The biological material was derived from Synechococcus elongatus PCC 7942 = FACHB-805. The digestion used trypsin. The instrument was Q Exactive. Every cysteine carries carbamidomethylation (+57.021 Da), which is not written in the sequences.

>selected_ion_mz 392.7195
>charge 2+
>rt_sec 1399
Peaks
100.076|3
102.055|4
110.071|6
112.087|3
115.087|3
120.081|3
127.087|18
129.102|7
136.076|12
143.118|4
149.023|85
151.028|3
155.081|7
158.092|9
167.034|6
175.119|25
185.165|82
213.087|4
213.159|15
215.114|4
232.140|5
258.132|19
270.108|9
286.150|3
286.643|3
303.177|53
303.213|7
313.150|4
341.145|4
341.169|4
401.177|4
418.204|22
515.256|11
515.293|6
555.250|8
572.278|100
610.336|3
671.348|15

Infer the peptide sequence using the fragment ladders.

Precursor neutral mass is 783.424 Da (m/z 392.7195, charge state 2+).

y ions: C-terminus first, starting mass water plus a proton (19.018):
y1 175.119: +156.101 = R
y2 232.140: +57.021 = G
y3 303.177: +71.037 = A
y4 418.204: +115.027 = D
y5 515.256: +97.052 = P
y6 572.278: +57.022 = G
y7 671.348: +99.070 = V
Between the last y ion and the whole peptide (MH+): 113.08 = L/I

Peptide matched to the spectrum: LVGPDAGR, computed mass 783.424 Da. The steps do not tell L from I, so the letters chosen there are not shown by the ladders.

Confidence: 99%
Annotation: y_1 = 175.119 | y_2 = 232.140 | y_3 = 303.177 | y_4 = 418.204 | y_5 = 515.256 | y_5++ = 258.132 | y_6 = 572.278 | y_6++ = 286.643 | y_7 = 671.348 | b_2 = 213.159 | y_1-NH3 = 158.092 | y_2-NH3 = 215.114 | y_3-NH3 = 286.150 | y_4-NH3 = 401.177 | y_6-NH3 = 555.250 | a_2 = 185.165 | int GP-CO = 127.087 | int GP = 155.081 | int PD = 213.087 | int GPD = 270.108 | int GPDA = 341.145 | imm(R-NH3) = 112.087